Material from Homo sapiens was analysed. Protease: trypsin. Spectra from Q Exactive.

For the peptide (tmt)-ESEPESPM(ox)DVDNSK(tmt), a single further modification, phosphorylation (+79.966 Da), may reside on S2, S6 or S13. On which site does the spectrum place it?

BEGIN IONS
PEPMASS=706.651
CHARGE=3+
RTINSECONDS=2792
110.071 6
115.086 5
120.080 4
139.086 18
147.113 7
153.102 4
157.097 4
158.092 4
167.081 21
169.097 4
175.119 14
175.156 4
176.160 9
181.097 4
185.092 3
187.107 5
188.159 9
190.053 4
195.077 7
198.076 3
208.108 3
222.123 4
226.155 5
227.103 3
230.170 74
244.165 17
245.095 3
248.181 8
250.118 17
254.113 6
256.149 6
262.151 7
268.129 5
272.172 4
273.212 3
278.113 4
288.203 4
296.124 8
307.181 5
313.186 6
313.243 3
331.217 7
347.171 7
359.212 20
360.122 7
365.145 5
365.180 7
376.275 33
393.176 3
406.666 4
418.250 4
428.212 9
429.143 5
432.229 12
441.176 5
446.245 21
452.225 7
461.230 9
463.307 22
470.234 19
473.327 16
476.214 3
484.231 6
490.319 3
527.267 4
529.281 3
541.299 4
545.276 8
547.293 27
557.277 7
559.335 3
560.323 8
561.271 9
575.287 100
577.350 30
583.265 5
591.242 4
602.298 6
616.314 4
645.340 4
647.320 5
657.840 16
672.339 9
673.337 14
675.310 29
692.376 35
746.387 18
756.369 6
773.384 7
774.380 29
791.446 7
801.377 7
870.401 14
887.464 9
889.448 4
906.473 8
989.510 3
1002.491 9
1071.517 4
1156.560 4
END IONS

S6 is the modified position, so the peptide reads (tmt)-ESEPES(ph)PM(ox)DVDNSK(tmt). ion(s): b2 at 446.245, b3 at 575.287 and b4 at 672.339 | fits: S6 | does not fit: S2. The ion evidence from y2 at 463.307, y3 at 577.350 and y4 at 692.376 matches a modified S6 and not a modification on S13.

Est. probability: 0.99
Identified fragments:
intact tag	230.170
a1	331.217
b1	359.212
int. PM(ox)D	360.122
y1	376.275
a2	418.250
b2	446.245
y2	463.307
a3	547.293
b3-18	557.277
y3-18	559.335
y3-17	560.323
b3	575.287
y3	577.350
b4	672.339
y4	692.376
a5	773.384
y5	791.446
b5	801.377
b6-98	870.401
y6-17	889.448
y6	906.473
y7-64	989.510